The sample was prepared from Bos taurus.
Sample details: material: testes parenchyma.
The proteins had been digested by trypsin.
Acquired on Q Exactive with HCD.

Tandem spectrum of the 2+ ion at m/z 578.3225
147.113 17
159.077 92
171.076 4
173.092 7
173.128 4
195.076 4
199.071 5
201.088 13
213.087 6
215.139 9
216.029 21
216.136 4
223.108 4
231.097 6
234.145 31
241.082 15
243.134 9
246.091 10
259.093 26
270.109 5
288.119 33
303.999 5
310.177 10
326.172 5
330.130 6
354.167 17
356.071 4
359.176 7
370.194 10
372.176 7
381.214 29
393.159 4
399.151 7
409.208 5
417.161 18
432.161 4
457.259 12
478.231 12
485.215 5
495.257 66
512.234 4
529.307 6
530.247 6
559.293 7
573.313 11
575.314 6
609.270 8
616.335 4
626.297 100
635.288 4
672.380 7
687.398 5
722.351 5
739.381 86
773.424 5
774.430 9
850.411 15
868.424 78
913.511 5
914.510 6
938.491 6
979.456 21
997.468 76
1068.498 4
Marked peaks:
215.14 a(2)
243.13 b(2)
409.21 b(4)-H2O
457.26 y(9)++
529.31 y(5)
616.34 y(6)
913.51 y(9)
Sequence: ELPSLSPAVSR
Est. probability: 90%
Modifications: none
Molecular formula: C50H86N14O17
Monoisotopic mass: 1154.6295 Da
Intensity explained: 5%
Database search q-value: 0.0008
From protein: Zinc finger protein 777 (ZNF777, A0A3Q1LXY2)
Protein's organism: Bos taurus
Neutral mass: 1154.630 Da
Order taken from the database: E1-L2, P3-L5, P7-R11